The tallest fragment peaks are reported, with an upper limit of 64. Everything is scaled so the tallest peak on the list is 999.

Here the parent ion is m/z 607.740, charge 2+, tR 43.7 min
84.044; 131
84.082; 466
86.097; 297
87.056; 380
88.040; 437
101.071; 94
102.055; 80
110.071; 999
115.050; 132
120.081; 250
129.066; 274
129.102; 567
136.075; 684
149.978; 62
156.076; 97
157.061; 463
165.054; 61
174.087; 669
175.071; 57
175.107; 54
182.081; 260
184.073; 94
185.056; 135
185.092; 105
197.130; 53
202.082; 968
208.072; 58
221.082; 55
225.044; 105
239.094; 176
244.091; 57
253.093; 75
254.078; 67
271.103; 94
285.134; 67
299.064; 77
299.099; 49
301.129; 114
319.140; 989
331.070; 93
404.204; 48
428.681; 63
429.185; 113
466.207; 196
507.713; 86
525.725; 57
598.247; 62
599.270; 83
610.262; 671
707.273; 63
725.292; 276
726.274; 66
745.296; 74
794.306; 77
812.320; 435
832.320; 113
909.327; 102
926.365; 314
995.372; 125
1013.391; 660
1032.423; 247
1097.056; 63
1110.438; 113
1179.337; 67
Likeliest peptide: NSSNSDGSFHY
Probability correct: 99%
Mods: none
Formula: C50H67N15O21
Intensity explained: 67%
Backbone bonds with an ion: 8 of 10
Species: Homo sapiens
Order taken from the database: N1-S2, G7-S8
Annotated peaks: 182.08 (y(1)+), 319.14 (y(2)+), 466.21 (y(3)+), 610.26 (y(5)+), 725.29 (y(6)+), 812.32 (y(7)+), 926.37 (y(8)+), 1013.39 (y(9)+), 202.08 (b(2)+), 301.13 (y(2)-H2O+), 707.27 (y(6)-H2O+), 794.31 (y(7)-H2O+), 184.07 (b(2)-H2O+), 185.06 (b(2)-NH3+), 271.10 (b(3)-H2O+), 87.06 (a(1)+), 174.09 (a(2)+), 157.06 (SS-H2O internal), 175.07 (SS internal), 285.13 (FH internal), 429.19 (GSFH internal), 88.04 (imm(D)), 110.07 (imm(H)), 120.08 (imm(F)), 136.08 (imm(Y))

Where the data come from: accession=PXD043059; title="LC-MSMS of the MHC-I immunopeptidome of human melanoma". Sample species: Homo sapiens. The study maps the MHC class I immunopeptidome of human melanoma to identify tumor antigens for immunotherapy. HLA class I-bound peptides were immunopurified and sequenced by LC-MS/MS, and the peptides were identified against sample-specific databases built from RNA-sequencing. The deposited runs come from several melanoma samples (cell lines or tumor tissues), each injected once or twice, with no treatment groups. Conditions of this sample: extract: MHC class I immunoprecipitated peptides. Enzyme field: none; sample not digested. Recorded on orbitrap.